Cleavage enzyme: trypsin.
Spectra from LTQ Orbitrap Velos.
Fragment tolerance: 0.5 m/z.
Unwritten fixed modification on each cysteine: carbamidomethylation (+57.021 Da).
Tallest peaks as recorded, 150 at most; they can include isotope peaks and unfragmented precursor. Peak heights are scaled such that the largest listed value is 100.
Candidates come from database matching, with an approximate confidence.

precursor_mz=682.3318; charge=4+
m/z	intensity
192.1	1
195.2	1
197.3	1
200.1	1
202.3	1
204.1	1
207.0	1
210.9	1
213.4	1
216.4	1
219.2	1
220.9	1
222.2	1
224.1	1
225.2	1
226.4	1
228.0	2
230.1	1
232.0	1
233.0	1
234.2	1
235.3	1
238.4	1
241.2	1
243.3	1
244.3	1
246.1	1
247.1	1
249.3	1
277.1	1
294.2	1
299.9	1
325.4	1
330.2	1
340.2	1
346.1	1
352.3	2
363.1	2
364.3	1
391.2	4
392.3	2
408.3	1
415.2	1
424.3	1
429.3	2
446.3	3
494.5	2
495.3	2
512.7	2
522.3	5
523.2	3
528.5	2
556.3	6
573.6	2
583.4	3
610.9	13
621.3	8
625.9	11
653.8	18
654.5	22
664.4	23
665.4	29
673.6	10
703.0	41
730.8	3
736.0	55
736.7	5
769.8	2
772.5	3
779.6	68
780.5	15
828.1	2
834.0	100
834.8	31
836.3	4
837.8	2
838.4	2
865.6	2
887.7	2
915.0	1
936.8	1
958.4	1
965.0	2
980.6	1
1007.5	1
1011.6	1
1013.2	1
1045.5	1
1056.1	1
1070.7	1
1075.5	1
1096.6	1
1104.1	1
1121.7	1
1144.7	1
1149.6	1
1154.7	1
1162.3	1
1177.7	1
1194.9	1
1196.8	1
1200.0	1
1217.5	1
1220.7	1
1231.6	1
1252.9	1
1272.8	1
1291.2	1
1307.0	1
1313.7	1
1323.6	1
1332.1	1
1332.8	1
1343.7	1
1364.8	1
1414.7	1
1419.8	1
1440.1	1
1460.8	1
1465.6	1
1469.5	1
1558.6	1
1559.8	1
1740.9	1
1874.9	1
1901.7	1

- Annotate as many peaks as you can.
  512.7	y14^3
556.3	y15^3
610.9	y16^3
703.0	y18^3
736.0	y19^3
228.0	b3
391.2	b4
522.3	b5
621.3	b6
836.3	b14^2
363.1	a4
653.8	y17^3 or b11^2
779.6	y20^3 or b13^2
834.0	y15^2 or y21^3

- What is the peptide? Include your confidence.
  GGIYMVFEYMDHDLTGLADRPGLR [99%]

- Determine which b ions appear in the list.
  b3, b4, b5, b6 and b14.

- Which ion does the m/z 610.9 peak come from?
  The ion y16^3 gives the peak at m/z 610.9; it corresponds to the last 16 residues (YMDHDLTGLADRPGLR), charge 3+.